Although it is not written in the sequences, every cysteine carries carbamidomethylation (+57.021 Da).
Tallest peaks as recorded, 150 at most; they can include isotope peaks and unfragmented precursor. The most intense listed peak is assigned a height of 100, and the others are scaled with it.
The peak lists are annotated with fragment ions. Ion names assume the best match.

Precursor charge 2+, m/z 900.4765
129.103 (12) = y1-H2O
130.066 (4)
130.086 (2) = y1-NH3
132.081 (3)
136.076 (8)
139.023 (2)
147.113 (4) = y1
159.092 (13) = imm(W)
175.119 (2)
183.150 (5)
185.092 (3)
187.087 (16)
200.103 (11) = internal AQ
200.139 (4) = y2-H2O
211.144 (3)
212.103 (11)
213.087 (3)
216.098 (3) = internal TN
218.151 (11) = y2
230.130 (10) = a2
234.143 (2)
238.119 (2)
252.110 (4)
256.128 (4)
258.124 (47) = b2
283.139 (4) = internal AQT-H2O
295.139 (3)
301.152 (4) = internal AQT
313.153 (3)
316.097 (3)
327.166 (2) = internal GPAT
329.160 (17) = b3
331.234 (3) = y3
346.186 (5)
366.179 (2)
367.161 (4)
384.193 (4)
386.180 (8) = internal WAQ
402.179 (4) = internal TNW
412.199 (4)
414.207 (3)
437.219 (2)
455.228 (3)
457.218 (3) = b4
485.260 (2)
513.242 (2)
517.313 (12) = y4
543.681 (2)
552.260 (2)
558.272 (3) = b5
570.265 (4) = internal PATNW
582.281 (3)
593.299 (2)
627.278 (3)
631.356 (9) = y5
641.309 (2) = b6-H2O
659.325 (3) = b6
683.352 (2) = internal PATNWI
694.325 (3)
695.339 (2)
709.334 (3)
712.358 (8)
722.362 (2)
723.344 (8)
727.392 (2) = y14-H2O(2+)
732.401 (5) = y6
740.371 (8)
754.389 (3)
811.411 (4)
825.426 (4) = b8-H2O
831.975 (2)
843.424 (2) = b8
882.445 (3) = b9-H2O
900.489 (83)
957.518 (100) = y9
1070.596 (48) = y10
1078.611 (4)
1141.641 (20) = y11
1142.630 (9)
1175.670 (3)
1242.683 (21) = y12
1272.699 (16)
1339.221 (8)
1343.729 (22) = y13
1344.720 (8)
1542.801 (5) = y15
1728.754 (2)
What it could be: {"AWAQTTALGPATNWIAK": "high"}
PTMs: none | Chemical formula: C83H126N22O23 | Calculated monoisotopic mass: 1798.9366 Da | Mass error: +1.0 ppm | Cleavages seen: 13 of 16 | Precursor neutral mass: 1798.938 Da | Residues the ladder does not order: A1-W2, G9-A11

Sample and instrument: The sample under study is from Verticillium dahliae JR2. Peptides were produced with trypsin as the protease. Instrument for these spectra: Q Exactive HF. Fragment peaks have been charge-reduced to 1+ wherever their charge could be determined.